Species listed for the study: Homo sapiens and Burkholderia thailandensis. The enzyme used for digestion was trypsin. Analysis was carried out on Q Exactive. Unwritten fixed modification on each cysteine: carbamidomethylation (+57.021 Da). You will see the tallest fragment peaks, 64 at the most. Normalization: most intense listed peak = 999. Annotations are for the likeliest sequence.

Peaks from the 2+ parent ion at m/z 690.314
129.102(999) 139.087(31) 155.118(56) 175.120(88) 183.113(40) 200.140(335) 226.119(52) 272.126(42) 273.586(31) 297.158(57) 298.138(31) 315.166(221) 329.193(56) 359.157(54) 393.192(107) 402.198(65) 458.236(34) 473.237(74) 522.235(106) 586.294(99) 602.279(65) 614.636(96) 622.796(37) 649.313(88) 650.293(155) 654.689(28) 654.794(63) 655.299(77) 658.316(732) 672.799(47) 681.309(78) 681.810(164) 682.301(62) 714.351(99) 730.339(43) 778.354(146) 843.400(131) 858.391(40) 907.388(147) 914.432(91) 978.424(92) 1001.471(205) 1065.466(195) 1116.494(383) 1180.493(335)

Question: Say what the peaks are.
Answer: [(175.120, "y1 +R"), (393.192, "y3 +AM(+15.99)"), (522.235, "y4 +E"), (650.293, "y5 +Q"), (778.354, "y6 +Q"), (907.388, "y7 +E"), (978.424, "y8 +A"), (1065.466, "y9 +S"), (1180.493, "y10 +D"), (654.794, "y11^2 +K"), (200.140, "b2 +AK"), (315.166, "b3 +D"), (402.198, "b4 +S"), (473.237, "b5 +A"), (602.279, "b6 +E"), (730.339, "b7 +Q"), (858.391, "b8 +Q"), (329.193, "y3-CH4SO"), (458.236, "y4-CH4SO"), (586.294, "y5-CH4SO"), (714.351, "y6-CH4SO"), (843.400, "y7-CH4SO"), (914.432, "y8-CH4SO"), (1001.471, "y9-CH4SO"), (1116.494, "y10-CH4SO"), (622.796, "y11-CH4SO^2"), (183.113, "b2-NH3"), (297.158, "b3-H2O"), (298.138, "b3-NH3"), (658.316, "p-CH4SO^2"), (681.309, "p-H2O^2"), (681.810, "p-NH3^2"), (655.299, "y11^2 isotope")]

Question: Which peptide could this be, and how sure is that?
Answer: AKDSAEQQEAM(+15.99)R [firm, 99%]

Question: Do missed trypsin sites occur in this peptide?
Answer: 1, on the C-terminal side of K2.

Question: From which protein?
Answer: 30S ribosomal protein S1 (rpsA, A0AAW9CY54, Burkholderia thailandensis), residues 530 to 541.